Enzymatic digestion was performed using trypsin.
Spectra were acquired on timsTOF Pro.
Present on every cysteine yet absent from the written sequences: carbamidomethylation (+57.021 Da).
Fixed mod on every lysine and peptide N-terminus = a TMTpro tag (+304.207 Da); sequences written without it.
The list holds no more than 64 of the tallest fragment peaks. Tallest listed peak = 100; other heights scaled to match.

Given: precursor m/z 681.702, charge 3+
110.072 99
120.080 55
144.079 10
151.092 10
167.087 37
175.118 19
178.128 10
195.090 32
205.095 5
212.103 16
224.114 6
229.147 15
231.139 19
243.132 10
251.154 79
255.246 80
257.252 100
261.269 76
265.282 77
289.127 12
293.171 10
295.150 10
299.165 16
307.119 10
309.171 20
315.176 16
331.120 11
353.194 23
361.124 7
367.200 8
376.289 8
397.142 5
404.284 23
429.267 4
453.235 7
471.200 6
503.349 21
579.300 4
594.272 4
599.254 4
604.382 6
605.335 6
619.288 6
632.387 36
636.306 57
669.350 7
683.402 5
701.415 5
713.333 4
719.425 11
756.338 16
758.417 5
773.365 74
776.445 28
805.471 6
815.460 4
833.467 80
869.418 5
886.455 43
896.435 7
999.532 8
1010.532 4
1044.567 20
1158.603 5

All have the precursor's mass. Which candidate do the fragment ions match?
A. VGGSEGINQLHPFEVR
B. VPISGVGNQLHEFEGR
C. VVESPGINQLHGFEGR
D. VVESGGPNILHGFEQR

Choice D (VVESGGPNILHGFEQR). Tally of matched b and y ions: 2 for A, 2 for B, 5 for C and 12 for D.

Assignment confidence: firm, 99%
Peak assignments:
110.07,immonium H
120.08,immonium F
175.12,y1+
205.10,int GF
212.10,int PN
376.29,a1+
404.28,b1+
471.20,int HGFE
503.35,b2+
619.29,y5-NH3+
632.39,b3+
636.31,y5+
701.42,b4-H2O+
719.43,b4+
756.34,y6-NH3+
773.37,y6+
776.45,b5+
805.47,a6+
815.46,b6-H2O+
833.47,b6+
869.42,y7-NH3+
886.46,y7+
999.53,y8+
1044.57,b8+